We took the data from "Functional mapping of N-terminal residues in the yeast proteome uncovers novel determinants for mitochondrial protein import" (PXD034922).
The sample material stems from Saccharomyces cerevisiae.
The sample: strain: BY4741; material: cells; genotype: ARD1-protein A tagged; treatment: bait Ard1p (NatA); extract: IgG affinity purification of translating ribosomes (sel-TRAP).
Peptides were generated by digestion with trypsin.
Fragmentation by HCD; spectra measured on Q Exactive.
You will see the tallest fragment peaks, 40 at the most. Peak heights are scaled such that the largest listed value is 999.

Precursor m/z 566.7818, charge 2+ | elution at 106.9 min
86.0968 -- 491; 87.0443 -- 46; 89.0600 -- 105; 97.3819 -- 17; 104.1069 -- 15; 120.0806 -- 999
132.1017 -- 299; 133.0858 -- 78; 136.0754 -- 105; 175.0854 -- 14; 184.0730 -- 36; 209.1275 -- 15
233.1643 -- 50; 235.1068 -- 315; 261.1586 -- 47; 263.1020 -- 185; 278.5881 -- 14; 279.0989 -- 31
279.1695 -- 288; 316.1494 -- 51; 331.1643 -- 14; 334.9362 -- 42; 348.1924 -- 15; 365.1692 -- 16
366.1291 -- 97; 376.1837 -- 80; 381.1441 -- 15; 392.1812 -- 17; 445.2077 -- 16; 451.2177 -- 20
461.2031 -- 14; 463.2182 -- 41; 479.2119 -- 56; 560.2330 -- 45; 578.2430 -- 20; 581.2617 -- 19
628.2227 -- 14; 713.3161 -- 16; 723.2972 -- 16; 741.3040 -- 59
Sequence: DFLSDYIFL
Confidence in the match: 99%
Also possible: none close
Modifications: none
Mass error: +0.2 ppm
Backbone bonds with an ion: 7 of 8
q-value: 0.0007
Source protein: ATP-dependent RNA helicase DED1 (DED1, P06634)
Position in protein: 354-362
Ions assigned: 86.0968 = L/I immonium, 120.0806 = F immonium, 132.1017 = y1, 136.0754 = Y immonium, 235.1068 = a2, 261.1586 = y2-H2O, 263.1020 = b2, 279.0989 = int DY, 279.1695 = y2, 316.1494 = int LSD, 348.1924 = a3, 366.1291 = int SDY, 376.1837 = b3, 392.1812 = int DYI, 445.2077 = b4-H2O, 463.2182 = b4, 479.2119 = int LSDY, 560.2330 = b5-H2O, 578.2430 = b5, 713.3161 = a6, 723.2972 = b6-H2O, 741.3040 = b6